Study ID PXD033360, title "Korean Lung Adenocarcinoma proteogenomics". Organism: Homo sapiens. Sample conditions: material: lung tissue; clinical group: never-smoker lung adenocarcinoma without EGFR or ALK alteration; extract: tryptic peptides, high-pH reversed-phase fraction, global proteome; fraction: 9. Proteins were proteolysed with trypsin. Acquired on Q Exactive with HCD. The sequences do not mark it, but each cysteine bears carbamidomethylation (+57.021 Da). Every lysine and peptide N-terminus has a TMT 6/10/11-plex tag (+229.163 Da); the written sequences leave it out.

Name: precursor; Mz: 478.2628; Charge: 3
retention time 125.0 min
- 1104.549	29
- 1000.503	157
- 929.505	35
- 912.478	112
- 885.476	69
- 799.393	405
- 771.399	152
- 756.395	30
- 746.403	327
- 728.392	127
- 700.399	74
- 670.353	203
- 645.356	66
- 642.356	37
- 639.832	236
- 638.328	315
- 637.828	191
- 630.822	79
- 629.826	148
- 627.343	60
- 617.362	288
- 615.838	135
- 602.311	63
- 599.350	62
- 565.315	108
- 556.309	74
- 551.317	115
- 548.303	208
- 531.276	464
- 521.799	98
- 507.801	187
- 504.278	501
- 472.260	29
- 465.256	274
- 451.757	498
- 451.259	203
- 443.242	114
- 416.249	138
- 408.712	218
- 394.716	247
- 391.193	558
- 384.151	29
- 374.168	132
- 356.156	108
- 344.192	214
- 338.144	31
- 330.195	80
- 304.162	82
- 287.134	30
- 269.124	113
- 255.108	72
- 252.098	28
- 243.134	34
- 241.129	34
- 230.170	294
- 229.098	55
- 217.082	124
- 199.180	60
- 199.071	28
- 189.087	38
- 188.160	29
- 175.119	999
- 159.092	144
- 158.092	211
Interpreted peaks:
* 158.092 = y1-NH3
* 159.092 = imm W
* 175.119 = y1
* 189.087 = int. SE-CO
* 199.071 = int. SE-H2O
* 217.082 = int. SE
* 230.170 = tag ion
* 243.134 = int. EL
* 287.134 = y2-NH3
* 304.162 = y2
* 344.192 = b3^2+
* 374.168 = y3-NH3
* 391.193 = y3
* 408.712 = b4^2+
* 416.249 = b1
* 443.242 = y7-NH3^2+
* 451.757 = y7^2+
* 465.256 = b5^2+
* 472.260 = parent-H2O^3+
* 504.278 = y4
* 521.799 = b6^2+
* 531.276 = b2
* 556.309 = b7-H2O^2+
* 565.315 = b7^2+
* 599.350 = y5-H2O
* 617.362 = y5
* 670.353 = b3-NH3
* 728.392 = y6-H2O
* 746.403 = y6
* 799.393 = b4-NH3
* 885.476 = y7-NH3
* 912.478 = b5-NH3
* 929.505 = b5
* 1000.503 = y8-NH3
Sequence: WDRELISER
ID confidence: 99%
Calculated monoisotopic mass: 1431.7673 Da
Precursor mass error: -0.5 ppm
Share of listed intensity explained: 69%
Bond coverage: 8 of 8
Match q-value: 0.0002
Source protein: Hemopexin (HPX, P02790)
Protein positions: 81-89
Species: Homo sapiens
Observed mass: 1431.767 Da
Order not shown by the fragments: none